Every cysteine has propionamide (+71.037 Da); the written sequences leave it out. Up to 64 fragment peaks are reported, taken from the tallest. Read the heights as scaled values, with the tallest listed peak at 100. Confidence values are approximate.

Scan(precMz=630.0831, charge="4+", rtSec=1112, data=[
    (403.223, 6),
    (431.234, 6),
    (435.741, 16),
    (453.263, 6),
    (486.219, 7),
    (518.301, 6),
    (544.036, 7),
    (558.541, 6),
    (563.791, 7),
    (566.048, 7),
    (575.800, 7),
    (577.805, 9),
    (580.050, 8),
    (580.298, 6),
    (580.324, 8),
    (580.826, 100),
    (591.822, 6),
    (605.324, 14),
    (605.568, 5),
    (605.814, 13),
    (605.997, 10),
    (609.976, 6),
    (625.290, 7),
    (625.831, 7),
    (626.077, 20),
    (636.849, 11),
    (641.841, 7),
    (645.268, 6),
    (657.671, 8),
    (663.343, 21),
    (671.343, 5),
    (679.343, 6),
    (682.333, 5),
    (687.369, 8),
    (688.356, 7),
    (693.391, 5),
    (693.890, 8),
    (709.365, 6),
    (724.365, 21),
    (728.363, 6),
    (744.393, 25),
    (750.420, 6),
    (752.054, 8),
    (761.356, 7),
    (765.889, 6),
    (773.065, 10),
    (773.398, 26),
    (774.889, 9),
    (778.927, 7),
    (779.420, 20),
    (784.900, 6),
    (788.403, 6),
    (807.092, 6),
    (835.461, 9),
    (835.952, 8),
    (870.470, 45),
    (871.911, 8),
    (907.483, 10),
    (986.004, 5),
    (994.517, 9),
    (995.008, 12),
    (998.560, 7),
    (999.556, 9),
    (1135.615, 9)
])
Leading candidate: VTSK[+114.0429]CGSLGNIHHKPGGGQVEVK
How sure: probable
Modified residues: a diglycine remnant of ubiquitin on K4 | Calculated mass: 2516.2918 Da | Precursor error: +4.6 ppm | Bond coverage: 12 of 22 | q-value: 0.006 | From protein: Microtubule-associated protein tau (MAPT, P10636) | Organism: Homo sapiens
Peaks accounted for: int. HHK 403.223, y9(2+) 435.741, y21(4+) 580.050, y21(4+) isotope 580.298, y18(3+) 605.324, parent-NH3(4+) 625.831, y12(2+) 636.849, y19(3+) 663.343, y13(2+) 693.391, y13(2+) isotope 693.890, y14(2+) 750.420, b6 761.356, y21(3+) 773.065, y21(3+) isotope 773.398, y15(2+) 778.927, y16(2+) 835.461, y9 870.470, y18(2+) 907.483, y19-NH3(2+) 986.004, y19(2+) 994.517, y10 998.560, y11 1135.615

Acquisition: This sample is of Homo sapiens origin. Protease: trypsin. Analysis was carried out on timsTOF Pro.